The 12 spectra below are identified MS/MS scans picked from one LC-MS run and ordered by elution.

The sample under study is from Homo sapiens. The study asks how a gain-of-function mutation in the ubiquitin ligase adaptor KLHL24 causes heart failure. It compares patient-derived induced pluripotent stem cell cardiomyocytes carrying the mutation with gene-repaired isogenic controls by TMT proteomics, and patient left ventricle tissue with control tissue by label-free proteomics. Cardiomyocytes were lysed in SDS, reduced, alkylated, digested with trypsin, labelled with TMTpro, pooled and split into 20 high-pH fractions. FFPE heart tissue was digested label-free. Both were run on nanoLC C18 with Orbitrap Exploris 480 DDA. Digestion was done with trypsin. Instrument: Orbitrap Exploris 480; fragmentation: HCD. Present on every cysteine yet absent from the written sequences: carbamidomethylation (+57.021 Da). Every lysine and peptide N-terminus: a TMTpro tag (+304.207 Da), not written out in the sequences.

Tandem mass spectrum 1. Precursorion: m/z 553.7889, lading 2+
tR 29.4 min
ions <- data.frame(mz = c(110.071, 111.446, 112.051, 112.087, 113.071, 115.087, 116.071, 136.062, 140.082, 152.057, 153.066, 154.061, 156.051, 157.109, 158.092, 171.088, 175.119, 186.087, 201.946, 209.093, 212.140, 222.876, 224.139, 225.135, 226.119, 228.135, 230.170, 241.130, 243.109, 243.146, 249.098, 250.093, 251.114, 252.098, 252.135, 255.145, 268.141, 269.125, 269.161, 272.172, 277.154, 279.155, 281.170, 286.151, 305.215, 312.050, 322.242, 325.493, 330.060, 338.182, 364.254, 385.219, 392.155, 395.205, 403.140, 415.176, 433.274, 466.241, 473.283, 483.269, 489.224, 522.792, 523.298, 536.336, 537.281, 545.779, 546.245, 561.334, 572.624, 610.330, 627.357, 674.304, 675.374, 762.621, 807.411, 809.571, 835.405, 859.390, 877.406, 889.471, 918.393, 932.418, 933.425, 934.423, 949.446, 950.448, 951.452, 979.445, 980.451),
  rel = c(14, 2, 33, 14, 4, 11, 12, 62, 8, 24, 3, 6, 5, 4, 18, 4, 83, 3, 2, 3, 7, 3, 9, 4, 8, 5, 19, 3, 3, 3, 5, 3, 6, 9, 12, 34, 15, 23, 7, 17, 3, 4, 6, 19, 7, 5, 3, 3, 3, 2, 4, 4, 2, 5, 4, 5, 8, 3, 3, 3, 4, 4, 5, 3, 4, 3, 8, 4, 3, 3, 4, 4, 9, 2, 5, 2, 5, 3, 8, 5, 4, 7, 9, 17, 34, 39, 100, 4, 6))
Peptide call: QQGGCPR [99%]
What each peak is: y1 = 175.12, y2-17 = 255.15, y1-17 = 158.09, y2 = 272.17, imm. R-17 = 112.09, b4 = 675.37, y5 = 546.25, b1 = 433.27, whole tag = 305.22, a5 = 807.41, b5 = 835.41, y3-17 = 415.18, y1-18 = 157.11, y4 = 489.22, int QGGC = 403.14, y6 = 674.30, b2 = 561.33, int QGG = 243.11

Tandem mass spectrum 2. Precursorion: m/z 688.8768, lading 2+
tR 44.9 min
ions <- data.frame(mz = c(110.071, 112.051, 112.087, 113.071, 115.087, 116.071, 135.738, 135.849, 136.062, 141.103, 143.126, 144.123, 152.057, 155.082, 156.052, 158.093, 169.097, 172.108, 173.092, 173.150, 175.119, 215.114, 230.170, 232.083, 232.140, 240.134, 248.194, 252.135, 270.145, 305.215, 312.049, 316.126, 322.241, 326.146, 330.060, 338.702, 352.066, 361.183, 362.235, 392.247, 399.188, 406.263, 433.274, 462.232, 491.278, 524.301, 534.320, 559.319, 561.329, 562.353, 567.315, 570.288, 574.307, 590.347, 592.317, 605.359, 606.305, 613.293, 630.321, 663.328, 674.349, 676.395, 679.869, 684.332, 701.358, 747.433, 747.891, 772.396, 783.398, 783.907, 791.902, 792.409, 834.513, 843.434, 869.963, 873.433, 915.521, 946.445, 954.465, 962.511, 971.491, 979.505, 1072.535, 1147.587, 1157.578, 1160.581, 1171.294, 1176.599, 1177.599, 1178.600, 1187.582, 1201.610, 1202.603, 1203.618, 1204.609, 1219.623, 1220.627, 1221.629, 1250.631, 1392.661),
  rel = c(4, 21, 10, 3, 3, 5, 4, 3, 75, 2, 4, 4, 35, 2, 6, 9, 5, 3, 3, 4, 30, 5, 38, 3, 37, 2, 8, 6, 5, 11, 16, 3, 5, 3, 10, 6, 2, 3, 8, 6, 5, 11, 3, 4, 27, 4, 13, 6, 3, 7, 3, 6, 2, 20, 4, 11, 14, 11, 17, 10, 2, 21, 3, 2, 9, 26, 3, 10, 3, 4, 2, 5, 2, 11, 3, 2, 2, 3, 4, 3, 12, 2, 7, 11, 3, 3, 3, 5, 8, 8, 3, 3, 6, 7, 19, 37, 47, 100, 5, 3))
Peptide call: TQAAAPATEGR [99%]
What each peak is: y2 = 232.14, y1 = 175.12, b5 = 747.43, b4 = 676.40, y6 = 630.32, b2 = 534.32, y10 = 971.49, b1 = 406.26, y6-17 = 613.29, whole tag = 305.22, b3 = 605.36, y9 = 843.43, y8 = 772.40, imm. R-17 = 112.09, y1-17 = 158.09, y7 = 701.36, int PAT-18 = 252.14, int PAT = 270.15, int PATE = 399.19, y2-17 = 215.11, y4 = 462.23, y10-17 = 954.47, y3 = 361.18, parent-18^2 = 679.87, int AAP = 240.13, b7 = 915.52, y7-17 = 684.33

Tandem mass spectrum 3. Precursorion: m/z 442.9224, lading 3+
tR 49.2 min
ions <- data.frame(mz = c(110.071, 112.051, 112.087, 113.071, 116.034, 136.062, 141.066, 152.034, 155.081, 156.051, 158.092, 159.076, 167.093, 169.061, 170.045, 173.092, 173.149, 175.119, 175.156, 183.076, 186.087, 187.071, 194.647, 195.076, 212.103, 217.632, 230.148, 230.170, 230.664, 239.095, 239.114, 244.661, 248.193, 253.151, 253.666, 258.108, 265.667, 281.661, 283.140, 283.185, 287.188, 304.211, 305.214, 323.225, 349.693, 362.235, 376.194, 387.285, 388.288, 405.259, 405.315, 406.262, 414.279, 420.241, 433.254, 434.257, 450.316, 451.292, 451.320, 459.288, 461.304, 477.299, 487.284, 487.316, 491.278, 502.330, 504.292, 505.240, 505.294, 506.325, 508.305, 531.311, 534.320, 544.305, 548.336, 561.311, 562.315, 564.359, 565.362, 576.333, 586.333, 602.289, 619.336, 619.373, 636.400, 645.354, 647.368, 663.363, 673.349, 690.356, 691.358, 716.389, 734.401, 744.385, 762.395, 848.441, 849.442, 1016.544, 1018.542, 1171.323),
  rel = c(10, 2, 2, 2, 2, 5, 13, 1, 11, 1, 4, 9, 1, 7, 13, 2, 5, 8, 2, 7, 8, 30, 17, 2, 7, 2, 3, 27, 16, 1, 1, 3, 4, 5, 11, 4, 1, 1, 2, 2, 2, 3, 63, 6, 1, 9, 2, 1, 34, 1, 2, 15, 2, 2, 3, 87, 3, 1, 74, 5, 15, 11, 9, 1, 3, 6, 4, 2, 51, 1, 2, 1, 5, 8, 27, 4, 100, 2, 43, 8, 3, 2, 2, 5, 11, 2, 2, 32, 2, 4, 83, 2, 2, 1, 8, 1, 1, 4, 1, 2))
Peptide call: EAGEANK [99%]
What each peak is: b3 = 562.32, b1 = 434.26, b4 = 691.36, y1 = 451.32, whole tag = 305.21, b2 = 505.29, y2 = 565.36, a4 = 663.36, int GE = 187.07, y2-17 = 548.34, a1 = 406.26, a2 = 477.30, y3 = 636.40, b2-18 = 487.28, int GE-28 = 159.08, int AN = 186.09, b3-18 = 544.31, b5 = 762.40, int GE-18 = 169.06, y3-17 = 619.37, a3 = 534.32, int AN-28 = 158.09, int AGE = 258.11, a5 = 734.40, b4-18 = 673.35, y2^2 = 283.19, b5-18 = 744.39

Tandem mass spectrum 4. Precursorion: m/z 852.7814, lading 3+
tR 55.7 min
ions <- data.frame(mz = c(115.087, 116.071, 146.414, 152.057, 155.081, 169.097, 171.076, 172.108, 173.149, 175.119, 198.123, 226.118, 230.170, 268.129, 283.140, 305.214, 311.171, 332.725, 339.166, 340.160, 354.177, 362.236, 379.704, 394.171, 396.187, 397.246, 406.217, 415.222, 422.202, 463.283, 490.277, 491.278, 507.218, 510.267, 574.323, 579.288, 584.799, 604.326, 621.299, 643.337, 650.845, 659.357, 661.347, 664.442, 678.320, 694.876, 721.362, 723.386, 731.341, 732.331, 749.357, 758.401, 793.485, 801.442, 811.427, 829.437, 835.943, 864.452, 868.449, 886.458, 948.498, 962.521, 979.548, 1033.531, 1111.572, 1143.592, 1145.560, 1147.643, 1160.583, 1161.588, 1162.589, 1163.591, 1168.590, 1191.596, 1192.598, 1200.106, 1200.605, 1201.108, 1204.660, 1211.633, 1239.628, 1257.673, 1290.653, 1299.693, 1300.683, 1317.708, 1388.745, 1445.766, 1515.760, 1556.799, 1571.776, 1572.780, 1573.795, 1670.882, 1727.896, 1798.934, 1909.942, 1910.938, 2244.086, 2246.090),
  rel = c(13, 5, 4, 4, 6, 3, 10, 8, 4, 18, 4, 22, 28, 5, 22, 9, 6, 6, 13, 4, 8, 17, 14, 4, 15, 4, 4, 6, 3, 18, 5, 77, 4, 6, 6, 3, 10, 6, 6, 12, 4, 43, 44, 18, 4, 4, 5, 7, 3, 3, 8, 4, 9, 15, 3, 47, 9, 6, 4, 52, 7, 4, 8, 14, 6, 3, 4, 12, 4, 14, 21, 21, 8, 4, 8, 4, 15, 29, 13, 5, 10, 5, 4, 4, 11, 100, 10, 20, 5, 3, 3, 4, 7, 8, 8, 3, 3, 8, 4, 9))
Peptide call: GEPGSAGPQGPPGPSGEEGKR [90%]
What each peak is: y10 = 1317.71, b2 = 491.28, y10^2 = 659.36, int GPQ = 283.14, int AGP = 226.12, a2 = 463.28, y3 = 664.44, y1 = 175.12, b1 = 362.24, int PGPSG = 396.19, y19^2 = 1033.53, int PGPS = 339.17, y10-17 = 1300.68, b11 = 1239.63, whole tag = 305.21, y4 = 793.49, y6 = 979.55, int AGPQ = 354.18, y3^2 = 332.73, y6^2 = 490.28, a11 = 1211.63, int GPQG = 340.16, y15-18^2 = 868.45, y4^2 = 397.25, y10-17^2 = 650.85, y6-17 = 962.52, y10-18 = 1299.69

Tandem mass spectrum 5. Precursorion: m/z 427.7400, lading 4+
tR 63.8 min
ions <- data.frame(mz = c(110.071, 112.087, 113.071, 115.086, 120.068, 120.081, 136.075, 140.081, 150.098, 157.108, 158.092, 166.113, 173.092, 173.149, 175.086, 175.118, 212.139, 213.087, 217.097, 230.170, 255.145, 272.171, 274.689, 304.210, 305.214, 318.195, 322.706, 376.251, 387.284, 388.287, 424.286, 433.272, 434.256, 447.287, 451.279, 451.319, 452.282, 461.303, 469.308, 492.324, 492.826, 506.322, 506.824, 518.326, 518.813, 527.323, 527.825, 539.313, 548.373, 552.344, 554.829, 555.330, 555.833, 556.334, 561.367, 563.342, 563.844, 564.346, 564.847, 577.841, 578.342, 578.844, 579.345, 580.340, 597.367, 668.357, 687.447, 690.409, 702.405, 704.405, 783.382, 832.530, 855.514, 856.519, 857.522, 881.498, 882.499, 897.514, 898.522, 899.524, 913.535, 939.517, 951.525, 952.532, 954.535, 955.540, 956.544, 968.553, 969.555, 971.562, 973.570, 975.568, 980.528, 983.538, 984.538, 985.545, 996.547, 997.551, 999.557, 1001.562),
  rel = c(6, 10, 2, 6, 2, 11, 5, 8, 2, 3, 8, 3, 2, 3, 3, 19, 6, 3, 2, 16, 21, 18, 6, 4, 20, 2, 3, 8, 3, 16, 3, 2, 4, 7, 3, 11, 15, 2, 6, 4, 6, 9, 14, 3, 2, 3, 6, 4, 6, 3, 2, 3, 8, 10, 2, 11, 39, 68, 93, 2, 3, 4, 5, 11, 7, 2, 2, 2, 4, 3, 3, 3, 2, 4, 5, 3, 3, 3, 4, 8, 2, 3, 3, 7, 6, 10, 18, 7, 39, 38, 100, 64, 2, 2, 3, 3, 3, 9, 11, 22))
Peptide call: AAATAEEPDPK [90%]
What each peak is: whole tag = 305.21, y1 = 451.32, b1 = 376.25, b2 = 447.29, y2 = 548.37, y2^2 = 274.69, b3 = 518.33, b5 = 690.41

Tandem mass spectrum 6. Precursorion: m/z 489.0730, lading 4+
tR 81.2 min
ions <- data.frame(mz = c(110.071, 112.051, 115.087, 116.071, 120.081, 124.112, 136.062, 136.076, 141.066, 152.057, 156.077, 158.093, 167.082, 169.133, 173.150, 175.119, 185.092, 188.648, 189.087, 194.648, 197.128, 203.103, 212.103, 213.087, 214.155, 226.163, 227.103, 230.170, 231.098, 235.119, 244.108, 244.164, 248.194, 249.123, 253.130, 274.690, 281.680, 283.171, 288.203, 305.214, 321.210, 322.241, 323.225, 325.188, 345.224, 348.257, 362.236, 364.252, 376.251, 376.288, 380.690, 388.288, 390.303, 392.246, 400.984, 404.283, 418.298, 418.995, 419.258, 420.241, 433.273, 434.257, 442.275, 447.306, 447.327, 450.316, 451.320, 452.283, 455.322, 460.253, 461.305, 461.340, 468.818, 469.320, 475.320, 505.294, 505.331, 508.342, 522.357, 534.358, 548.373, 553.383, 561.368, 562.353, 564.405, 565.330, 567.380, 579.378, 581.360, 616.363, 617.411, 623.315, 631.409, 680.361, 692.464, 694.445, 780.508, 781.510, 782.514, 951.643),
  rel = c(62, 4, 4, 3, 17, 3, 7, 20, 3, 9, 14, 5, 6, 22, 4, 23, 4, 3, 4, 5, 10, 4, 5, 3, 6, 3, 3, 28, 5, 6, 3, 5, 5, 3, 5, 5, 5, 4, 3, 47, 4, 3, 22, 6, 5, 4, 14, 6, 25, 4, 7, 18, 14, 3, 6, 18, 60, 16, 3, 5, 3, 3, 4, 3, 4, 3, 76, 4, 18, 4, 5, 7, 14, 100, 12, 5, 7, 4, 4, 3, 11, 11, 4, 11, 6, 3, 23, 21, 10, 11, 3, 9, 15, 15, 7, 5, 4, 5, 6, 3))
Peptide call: VTKPVQIQK [99%]
What each peak is: b3^2 = 469.32, y1 = 451.32, whole tag = 305.21, b5^2 = 567.38, y2 = 579.38, b1 = 404.28, b6^2 = 631.41, y2-17 = 562.35, y3 = 692.46, b2 = 505.33, int PVQ = 325.19, y2-17^2 = 281.68, y2-18 = 561.37, a1 = 376.29, y1^2 = 226.16

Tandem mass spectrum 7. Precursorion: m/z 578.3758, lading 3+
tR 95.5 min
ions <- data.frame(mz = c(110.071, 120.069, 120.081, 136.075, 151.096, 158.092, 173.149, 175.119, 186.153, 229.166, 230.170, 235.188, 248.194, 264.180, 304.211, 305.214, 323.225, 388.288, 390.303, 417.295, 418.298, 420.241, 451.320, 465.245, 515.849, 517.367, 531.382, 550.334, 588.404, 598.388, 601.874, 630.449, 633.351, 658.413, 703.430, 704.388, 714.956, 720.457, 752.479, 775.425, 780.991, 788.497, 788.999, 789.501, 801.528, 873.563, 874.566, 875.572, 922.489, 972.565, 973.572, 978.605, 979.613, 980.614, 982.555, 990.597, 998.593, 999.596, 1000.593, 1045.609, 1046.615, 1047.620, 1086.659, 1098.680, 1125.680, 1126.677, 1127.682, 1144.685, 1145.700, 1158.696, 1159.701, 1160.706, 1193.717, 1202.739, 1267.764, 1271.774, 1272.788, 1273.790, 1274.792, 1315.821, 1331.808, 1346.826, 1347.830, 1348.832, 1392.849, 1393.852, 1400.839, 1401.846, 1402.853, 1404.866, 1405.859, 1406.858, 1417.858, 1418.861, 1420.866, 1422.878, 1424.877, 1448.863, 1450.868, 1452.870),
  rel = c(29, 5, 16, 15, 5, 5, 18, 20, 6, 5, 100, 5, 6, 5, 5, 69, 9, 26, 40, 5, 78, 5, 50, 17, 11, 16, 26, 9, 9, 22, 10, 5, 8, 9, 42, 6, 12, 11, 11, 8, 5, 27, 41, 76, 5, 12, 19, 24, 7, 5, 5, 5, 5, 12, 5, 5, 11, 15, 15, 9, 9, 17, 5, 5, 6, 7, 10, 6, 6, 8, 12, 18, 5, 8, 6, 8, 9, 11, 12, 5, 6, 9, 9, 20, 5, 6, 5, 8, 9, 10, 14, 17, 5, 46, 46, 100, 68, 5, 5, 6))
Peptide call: LLGDKFK [99%]
What each peak is: b1 = 418.30, whole tag = 305.21, y1 = 451.32, b4 = 703.43, a1 = 390.30, b2 = 531.38, y2 = 598.39, imm. F = 120.08, y3^2 = 515.85, y5^2 = 601.87, b3 = 588.40, y6^2 = 658.41, y5 = 1202.74, y6 = 1315.82

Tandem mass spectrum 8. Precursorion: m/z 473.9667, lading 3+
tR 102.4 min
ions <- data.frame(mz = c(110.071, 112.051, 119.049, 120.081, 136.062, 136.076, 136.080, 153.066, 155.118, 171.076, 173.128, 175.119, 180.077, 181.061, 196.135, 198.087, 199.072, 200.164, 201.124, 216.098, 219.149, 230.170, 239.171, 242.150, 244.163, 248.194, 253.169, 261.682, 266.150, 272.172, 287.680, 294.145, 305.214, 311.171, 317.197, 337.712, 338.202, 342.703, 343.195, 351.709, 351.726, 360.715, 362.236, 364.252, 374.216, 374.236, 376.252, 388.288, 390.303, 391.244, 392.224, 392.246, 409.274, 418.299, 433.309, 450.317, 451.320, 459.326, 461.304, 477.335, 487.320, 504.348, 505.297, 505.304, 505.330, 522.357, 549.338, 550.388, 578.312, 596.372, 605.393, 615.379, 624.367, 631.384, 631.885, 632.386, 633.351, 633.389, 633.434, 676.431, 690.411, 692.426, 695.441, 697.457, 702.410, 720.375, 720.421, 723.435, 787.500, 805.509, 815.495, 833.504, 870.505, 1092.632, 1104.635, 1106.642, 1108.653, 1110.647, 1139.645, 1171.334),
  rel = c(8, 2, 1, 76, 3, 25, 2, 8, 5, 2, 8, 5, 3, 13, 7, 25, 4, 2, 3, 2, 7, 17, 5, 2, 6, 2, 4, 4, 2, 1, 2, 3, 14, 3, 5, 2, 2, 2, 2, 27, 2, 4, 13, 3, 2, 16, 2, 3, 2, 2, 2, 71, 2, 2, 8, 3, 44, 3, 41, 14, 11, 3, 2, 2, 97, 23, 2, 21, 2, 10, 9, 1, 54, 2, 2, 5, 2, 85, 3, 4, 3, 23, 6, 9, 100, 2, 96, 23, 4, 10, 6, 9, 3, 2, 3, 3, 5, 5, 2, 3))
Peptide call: GVYVFVK [98%]
What each peak is: imm. F = 120.08, b3 = 624.37, y1 = 451.32, b2 = 461.30, imm. Y = 136.08, b4 = 723.44, y2 = 550.39, whole tag = 305.21, b1 = 362.24, a3 = 596.37, y3 = 697.46, a2 = 433.31, a4 = 695.44, b5 = 870.51

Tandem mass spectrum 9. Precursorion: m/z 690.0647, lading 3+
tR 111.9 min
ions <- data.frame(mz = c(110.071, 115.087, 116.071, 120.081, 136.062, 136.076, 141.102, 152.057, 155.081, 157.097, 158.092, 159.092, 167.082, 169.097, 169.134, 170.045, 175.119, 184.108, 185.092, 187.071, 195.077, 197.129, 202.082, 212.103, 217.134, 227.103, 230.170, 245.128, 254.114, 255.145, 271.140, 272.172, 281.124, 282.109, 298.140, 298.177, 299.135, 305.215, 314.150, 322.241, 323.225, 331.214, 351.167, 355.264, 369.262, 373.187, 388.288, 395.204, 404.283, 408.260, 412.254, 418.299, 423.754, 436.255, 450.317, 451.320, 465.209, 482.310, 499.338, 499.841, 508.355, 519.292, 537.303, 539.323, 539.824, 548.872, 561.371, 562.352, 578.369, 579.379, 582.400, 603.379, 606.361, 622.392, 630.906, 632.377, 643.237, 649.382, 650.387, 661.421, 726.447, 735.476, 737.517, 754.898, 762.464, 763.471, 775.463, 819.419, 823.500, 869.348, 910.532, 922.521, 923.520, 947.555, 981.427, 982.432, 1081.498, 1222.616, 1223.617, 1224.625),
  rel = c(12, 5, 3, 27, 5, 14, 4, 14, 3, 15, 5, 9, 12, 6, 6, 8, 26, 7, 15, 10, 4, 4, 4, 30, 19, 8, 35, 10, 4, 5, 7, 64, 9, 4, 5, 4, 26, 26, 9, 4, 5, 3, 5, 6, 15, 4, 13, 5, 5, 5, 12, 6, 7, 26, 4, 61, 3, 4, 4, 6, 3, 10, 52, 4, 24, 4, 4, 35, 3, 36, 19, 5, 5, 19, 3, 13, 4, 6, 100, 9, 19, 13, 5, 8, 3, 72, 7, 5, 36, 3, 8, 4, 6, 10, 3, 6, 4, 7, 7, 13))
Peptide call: MTLIPSPNSPFQK [99%]
What each peak is: b3 = 650.39, b4 = 763.47, y1 = 451.32, b2 = 537.30, y2 = 579.38, y4 = 823.50, y2-17 = 562.35, int PN = 212.10, imm. F = 120.08, whole tag = 305.22, int SPN = 299.14, b1 = 436.26, int PF-28 = 217.13, y3 = 726.45, a3 = 622.39, int PS = 185.09, int PS-28 = 157.10, b3-18 = 632.38, a4 = 735.48, int PS-18 = 167.08, y4^2 = 412.25, b2-18 = 519.29, int PF = 245.13, b6 = 947.56, int SPN-18 = 281.12, y5 = 910.53, int PN-28 = 184.11, a1 = 408.26, int PFQ = 373.19, int NS = 202.08, int IPS = 298.18, y2-18 = 561.37

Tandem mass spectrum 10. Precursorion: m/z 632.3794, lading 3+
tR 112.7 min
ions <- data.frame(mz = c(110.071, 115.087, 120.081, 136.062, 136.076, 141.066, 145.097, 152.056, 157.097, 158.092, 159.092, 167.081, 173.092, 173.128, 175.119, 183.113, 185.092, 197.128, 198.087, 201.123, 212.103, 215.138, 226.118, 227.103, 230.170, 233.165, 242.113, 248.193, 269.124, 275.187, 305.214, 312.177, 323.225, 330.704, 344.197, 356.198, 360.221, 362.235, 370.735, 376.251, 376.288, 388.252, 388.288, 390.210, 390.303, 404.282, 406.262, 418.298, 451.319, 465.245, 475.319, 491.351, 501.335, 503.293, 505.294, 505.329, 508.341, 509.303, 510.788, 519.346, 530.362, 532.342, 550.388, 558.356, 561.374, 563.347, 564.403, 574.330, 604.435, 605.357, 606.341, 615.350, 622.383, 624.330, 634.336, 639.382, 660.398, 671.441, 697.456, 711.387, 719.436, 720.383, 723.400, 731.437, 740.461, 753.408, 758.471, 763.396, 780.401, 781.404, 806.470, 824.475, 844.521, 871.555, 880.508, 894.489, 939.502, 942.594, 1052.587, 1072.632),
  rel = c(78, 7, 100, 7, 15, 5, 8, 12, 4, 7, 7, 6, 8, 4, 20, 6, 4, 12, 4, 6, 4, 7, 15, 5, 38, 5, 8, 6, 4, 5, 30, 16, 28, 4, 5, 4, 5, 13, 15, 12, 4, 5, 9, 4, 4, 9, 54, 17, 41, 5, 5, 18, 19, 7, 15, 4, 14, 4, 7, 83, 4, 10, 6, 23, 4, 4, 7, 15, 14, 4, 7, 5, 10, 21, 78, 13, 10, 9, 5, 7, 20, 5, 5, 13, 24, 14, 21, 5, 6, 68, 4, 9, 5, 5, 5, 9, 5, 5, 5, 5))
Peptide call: GPVLSLAFSPNGK [99%]
What each peak is: imm. F = 120.08, y1 = 451.32, whole tag = 305.21, b5-18 = 740.46, b3 = 558.36, b5 = 758.47, y4 = 719.44, y2 = 508.34, b1 = 362.24, y3 = 622.38, b4 = 671.44, y4^2 = 360.22, b7 = 942.59, b6 = 871.56, y5 = 806.47, y3-17 = 605.36, int PNG = 269.12, a3 = 530.36
Looks chimeric with: LNQALLDLHALGSAR, charge 3, m/z 632.70; its peaks: y1 = 175.12, y4 = 390.21, y5 = 503.29, b2 = 532.34, y6 = 574.33, b3 = 660.40, y7 = 711.39, b4 = 731.44, y8 = 824.48, b5 = 844.52, y9 = 939.50, y10 = 1052.59, b7 = 1072.63

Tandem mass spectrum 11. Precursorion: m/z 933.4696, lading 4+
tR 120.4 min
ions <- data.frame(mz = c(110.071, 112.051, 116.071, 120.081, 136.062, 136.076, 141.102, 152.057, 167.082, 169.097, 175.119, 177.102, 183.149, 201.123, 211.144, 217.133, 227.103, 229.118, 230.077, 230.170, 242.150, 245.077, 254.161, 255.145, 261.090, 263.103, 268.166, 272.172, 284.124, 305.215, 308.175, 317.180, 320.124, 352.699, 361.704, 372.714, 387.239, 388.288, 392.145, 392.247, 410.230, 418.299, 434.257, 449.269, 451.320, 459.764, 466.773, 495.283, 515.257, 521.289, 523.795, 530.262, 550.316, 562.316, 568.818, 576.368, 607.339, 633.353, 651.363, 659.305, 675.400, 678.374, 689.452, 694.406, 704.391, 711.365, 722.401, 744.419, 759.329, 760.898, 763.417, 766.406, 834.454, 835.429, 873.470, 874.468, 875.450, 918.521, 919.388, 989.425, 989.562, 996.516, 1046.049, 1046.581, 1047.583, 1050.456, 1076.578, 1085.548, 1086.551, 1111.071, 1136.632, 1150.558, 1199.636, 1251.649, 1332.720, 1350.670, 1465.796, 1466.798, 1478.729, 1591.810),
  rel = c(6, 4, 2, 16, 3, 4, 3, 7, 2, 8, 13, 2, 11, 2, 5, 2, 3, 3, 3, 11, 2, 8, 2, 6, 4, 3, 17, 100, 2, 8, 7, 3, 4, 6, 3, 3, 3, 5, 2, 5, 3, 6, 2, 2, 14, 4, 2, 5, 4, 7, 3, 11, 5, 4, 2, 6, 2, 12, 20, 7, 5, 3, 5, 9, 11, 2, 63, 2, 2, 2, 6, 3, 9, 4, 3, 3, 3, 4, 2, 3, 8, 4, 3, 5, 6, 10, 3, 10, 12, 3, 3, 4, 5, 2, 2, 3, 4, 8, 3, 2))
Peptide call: SGTTAPLGFDEMEVEIQTVKTEEDQDPR [99%]
What each peak is: y2 = 272.17, b5 = 722.40, b4 = 651.36, int PLG = 268.17, imm. F = 120.08, y1 = 175.12, b4-18 = 633.35, int PL-28 = 183.15, int PLGFD = 530.26, b5-18 = 704.39, a5 = 694.41, int AP = 169.10, whole tag = 305.22, b8 = 989.56, int DE = 245.08, int PLGFDE = 659.31, y2-17 = 255.15, b3 = 550.32, int PL = 211.14, b1 = 392.25, int EM = 261.09, y14^2 = 996.52, y4 = 515.26, int GFD = 320.12, int EV = 229.12, y8 = 989.43, y12^2 = 875.45, int AP-28 = 141.10, y15^2 = 1046.05, b9 = 1136.63, int FD = 263.10, y9^2 = 711.37, y2-18 = 254.16, int FDE = 392.15, b10 = 1251.65, int TV = 201.12, int IQ = 242.15, y6 = 759.33, y10^2 = 760.90, b2 = 449.27

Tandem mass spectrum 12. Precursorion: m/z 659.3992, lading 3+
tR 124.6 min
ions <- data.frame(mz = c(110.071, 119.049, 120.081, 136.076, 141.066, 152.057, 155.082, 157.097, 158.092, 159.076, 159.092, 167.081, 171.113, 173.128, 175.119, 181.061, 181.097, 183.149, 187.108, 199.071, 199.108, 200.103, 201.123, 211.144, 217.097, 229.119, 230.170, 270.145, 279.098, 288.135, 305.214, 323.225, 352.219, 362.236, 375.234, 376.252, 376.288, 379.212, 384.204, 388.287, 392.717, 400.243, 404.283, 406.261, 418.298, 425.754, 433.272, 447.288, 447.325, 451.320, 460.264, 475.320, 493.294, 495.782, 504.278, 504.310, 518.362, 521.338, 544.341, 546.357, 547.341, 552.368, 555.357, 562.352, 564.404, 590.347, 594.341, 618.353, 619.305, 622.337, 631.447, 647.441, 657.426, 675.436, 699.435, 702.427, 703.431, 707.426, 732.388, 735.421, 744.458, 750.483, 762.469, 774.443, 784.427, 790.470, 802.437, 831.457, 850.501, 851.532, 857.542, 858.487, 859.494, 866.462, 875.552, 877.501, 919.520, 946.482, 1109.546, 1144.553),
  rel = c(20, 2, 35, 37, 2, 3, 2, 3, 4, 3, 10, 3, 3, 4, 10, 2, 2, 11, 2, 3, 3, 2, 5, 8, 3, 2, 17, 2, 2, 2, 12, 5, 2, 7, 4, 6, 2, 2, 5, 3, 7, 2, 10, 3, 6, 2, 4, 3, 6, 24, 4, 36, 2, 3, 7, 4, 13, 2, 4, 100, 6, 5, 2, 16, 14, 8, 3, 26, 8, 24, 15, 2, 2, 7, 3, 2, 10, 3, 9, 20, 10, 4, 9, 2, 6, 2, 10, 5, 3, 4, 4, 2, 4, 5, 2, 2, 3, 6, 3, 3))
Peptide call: AAGNPSPILTWLK [90%]
What each peak is: b4 = 618.35, y1 = 451.32, y2 = 564.40, whole tag = 305.21, b6 = 802.44, imm. W = 159.09, b6-18 = 784.43, b1 = 376.25, y3 = 750.48, y4 = 851.53, b3 = 504.31, b2 = 447.29, a6 = 774.44
Looks chimeric with: TSELMYDVLDESLR, charge 3, m/z 659.01; its peaks: y1 = 175.12, y3 = 375.23, b2 = 493.29, y4 = 504.28, y5 = 619.31, b3 = 622.34, y6 = 732.39, b4 = 735.42, y7 = 831.46, b5 = 866.46, y8 = 946.48, y9 = 1109.55, b7 = 1144.55